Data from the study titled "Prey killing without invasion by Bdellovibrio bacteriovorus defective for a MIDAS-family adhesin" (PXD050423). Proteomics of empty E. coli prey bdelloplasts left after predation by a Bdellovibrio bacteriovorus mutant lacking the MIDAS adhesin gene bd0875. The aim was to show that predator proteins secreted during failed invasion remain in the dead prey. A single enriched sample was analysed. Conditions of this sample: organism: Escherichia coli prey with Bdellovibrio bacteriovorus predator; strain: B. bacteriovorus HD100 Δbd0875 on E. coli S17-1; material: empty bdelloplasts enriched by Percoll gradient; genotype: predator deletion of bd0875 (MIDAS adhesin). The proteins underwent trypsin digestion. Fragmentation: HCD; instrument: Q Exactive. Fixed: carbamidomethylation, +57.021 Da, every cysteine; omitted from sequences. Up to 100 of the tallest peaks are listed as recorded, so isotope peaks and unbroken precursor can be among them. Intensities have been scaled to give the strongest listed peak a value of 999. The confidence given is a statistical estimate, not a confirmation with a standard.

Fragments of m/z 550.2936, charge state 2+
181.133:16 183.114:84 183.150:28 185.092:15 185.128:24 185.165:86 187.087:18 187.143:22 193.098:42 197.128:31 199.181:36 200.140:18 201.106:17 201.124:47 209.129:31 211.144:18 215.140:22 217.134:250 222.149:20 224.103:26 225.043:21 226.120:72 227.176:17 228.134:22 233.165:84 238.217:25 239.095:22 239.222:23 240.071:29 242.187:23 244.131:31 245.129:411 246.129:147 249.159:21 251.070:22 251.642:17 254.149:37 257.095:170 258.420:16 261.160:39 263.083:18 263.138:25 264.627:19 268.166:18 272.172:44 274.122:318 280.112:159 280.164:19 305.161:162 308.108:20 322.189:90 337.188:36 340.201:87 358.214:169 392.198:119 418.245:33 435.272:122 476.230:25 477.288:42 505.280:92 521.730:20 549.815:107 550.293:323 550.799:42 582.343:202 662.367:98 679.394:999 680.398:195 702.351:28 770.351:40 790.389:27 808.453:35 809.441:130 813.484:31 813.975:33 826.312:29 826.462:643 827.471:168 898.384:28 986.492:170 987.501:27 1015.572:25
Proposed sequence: LCFPFIFR
Assignment confidence: near certain, 99%
Theoretical neutral mass: 1098.5685 Da
Precursor error: +3.8 ppm
Observed mass: 1098.573 Da
Cleavage: one end was not made by the enzyme
Order not fixed by the main ion series: F7-R8
Peak assignments:
  217.134 int(FP-CO)
  233.165 int(FI-CO)
  245.129 int(FP)
  246.129 a2
  261.160 int(FI)
  274.122 b2
  280.112 int(CF-CO)
  305.161 y2-NH3
  308.108 int(CF)
  322.189 y2
  340.201 y5 2+
  358.214 int(PFI)
  392.198 int(FPF)
  418.245 y3-NH3
  435.272 y3
  505.280 int(FPFI)
  550.293 p 2+
  550.799 p 2+ M+1
  582.343 y4
  662.367 y5-NH3
  679.394 y5
  680.398 y5 M+1
  809.441 y6-NH3
  826.462 y6
  827.471 y6 M+1
  986.492 y7
  987.501 y7 M+1